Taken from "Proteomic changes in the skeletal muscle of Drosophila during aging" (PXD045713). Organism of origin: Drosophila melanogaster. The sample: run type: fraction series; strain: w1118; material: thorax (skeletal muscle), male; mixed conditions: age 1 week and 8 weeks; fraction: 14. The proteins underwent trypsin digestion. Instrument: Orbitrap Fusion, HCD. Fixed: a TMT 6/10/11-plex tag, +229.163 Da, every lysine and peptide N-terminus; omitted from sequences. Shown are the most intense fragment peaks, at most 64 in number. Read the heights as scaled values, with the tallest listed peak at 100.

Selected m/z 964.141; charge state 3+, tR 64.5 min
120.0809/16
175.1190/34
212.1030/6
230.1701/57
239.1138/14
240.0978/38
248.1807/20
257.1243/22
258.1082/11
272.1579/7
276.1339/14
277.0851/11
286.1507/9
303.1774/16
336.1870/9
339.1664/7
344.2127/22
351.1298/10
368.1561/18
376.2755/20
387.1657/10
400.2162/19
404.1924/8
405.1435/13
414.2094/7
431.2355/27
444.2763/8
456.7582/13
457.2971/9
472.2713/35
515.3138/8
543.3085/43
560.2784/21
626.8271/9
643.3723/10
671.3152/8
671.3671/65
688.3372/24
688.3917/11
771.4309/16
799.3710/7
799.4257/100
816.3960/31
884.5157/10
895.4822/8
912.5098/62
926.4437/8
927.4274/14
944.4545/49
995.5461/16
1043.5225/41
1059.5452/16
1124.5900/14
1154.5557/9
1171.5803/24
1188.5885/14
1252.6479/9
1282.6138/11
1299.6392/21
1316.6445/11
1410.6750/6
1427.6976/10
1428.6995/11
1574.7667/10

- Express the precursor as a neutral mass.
  (m/z − 1.00728) × 3 = 2889.401 Da.

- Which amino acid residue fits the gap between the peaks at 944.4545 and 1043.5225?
  The residue matching the gap of 99.0680 is valine (V), residue mass 99.0684.

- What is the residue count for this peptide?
  Residue count: 21.

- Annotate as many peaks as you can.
  y1+ (175.1190), y2+ (303.1774), y3+ (431.2355), y4+ (560.2784), y5+ (688.3372), y6+ (816.3960), y7+ (944.4545), y8+ (1043.5225), y9+ (1171.5803), y10+ (1299.6392), y11+ (1427.6976), y12+ (1574.7667), b1+ (344.2127), b2+ (472.2713), b3+ (543.3085), b4+ (671.3671), b5+ (799.4257), b6+ (912.5098), b7+ (1059.5452), b8+ (1188.5885), b9+ (1316.6445), y2-NH3+ (286.1507), y3-NH3+ (414.2094), y5-NH3+ (671.3152), y6-NH3+ (799.3710), y7-H2O+ (926.4437), y7-NH3+ (927.4274), y9-NH3+ (1154.5557), y10-NH3+ (1282.6138), y11-NH3+ (1410.6750), b6-NH3+ (895.4822), b7-CH4SO+ (995.5461), b8-CH4SO+ (1124.5900), b9-CH4SO+ (1252.6479), a2+ (444.2763), a3+ (515.3138), a4+ (643.3723), a5+ (771.4309), a6+ (884.5157), internal EQ-H2O (240.0978), internal QQ (257.1243), internal EQ (258.1082), internal QF (276.1339), internal M(+15.99)E (277.0851), internal QFQ (404.1924), internal M(+15.99)EQ (405.1435), imm. F (120.0809), whole tag (230.1701), y11+ isotope (1428.6995)

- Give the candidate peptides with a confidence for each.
  NQAQQLM(+15.99)EQFQQQVQQQEQQR
How sure: very strong
Other possibilities: none found

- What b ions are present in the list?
  b1, b2, b3, b4, b5, b6, b7, b8 and b9.

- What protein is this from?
  Crystallin, isoform A (Crys, Q9VKE2), residues 200 to 220.

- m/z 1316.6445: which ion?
  What appears at m/z 1316.6445 is b9+, namely the first 9 residues (NQAQQLMEQ), charge 1+.